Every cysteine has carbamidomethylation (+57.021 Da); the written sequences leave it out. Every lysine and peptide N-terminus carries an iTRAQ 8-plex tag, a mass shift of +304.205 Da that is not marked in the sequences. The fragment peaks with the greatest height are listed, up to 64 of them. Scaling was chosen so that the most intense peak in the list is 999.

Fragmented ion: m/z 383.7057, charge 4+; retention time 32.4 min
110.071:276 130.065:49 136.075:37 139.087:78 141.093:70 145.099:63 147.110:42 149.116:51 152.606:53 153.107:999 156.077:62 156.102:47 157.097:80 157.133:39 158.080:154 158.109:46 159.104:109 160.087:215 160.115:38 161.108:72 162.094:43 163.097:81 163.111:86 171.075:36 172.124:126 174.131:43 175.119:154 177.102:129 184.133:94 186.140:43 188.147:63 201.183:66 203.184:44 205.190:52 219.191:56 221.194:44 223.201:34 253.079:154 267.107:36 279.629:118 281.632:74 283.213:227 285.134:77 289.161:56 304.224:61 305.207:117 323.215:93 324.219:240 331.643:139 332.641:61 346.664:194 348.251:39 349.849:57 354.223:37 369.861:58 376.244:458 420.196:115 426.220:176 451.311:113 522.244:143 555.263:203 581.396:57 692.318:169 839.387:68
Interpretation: AIGFFHEHNR
Assignment confidence: 99%
Modifications: only the fixed ones
Chemical formula: C63[13C]7H102N21[15N]O17
Mass error: -4.0 ppm
Share of listed intensity explained: 29%
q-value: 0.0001
Protein match: Metalloendopeptidase (C7M84_016044, A0A423SP21)
Order not fixed by the main ion series: G3-F4
Annotated peaks: 110.071 = immonium H, 175.119 = y1, 289.161 = y2, 346.664 = y5++, 348.251 = a1, 376.244 = b1, 420.196 = y6++, 426.220 = y3, 522.244 = y8++, 555.263 = y4, 692.318 = y5, 839.387 = y6

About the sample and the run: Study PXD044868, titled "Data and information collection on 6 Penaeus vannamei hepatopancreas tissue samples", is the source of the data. Taxon: Penaeus vannamei. Sample details: material: hepatopancreas; treatment: white spot syndrome virus infection; time: 12 h post infection. Protease: trypsin. Mass spectrometer: Q Exactive HF.